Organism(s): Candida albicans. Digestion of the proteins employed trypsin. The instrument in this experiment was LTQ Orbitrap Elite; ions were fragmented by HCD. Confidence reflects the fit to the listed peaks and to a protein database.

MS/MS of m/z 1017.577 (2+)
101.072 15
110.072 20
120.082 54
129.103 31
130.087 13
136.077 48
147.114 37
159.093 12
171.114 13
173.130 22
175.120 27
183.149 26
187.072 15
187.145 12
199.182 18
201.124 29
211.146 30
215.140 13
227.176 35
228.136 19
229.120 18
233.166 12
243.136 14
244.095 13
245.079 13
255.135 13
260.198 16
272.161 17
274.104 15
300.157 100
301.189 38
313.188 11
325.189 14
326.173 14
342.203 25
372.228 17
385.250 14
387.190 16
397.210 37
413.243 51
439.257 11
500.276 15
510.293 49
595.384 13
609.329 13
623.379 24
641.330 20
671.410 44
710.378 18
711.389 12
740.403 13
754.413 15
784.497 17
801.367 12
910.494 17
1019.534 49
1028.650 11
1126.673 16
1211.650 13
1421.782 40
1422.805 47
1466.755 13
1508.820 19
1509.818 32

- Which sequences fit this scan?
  {"ADILLSPITSLSLTAYDIK": "99%"}

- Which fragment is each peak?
  y1-H2O+ 129.103
y1-NH3+ 130.087
imm(Y) 136.077
y1+ 147.114
b2+ 187.072
y2+ 260.198
a3+ 272.161
b3+ 300.157
int DIL 342.203
b4+ 413.243
y5+ 609.329
y6+ 710.378
y13++ 711.389
y8+ 910.494
y11+ 1211.650
y13+ 1421.782
y14+ 1508.820
y14+ M+1 1509.818

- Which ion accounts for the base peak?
  m/z 300.157 is due to b3+, that is, the first 3 residues (ADI), charge 1+.

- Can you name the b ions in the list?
  b2, b3 and b4.

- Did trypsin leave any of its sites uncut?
  Count: 0.